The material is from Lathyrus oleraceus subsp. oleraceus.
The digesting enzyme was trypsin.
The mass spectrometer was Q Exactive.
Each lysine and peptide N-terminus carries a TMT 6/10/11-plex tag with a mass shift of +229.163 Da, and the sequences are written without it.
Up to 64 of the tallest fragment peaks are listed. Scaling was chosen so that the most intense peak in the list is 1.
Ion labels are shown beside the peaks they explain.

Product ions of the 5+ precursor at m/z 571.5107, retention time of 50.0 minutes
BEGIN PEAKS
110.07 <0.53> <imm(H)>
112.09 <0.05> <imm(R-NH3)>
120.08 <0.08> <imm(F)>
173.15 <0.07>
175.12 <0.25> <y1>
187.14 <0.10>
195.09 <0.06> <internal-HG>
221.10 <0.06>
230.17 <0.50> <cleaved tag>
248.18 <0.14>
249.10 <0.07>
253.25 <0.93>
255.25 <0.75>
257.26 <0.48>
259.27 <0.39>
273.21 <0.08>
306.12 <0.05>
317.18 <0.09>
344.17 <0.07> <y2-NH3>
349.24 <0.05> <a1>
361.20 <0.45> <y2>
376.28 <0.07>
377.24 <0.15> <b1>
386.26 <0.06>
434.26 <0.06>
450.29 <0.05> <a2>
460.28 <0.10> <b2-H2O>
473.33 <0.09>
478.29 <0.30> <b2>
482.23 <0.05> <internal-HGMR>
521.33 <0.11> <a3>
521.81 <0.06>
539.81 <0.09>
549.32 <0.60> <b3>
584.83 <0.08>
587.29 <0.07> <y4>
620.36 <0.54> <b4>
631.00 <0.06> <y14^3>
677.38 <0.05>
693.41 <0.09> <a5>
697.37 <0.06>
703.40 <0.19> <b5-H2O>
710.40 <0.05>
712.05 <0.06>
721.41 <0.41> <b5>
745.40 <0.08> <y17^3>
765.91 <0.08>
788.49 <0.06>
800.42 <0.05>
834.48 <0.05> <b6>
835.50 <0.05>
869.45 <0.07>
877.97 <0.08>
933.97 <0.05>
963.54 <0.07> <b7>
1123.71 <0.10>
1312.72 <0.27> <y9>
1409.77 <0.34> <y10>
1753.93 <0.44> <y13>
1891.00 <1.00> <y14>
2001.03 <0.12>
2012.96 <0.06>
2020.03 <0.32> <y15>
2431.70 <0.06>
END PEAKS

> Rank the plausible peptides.
FTAATLEHGMRPPSSPKPEWR (very high, 99%)

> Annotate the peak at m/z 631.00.
m/z 631.00 represents y14^3, namely the last 14 residues (HGMRPPSSPKPEWR), charge 3+.

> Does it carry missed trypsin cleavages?
No, none.

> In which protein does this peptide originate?
Phosphoenolpyruvate carboxylase (P51062, Pisum sativum), residues 689 to 709; it is shared, with other genes numbering 1.

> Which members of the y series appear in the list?
y1, y2, y4, y9, y10, y13, y14, y15 and y17.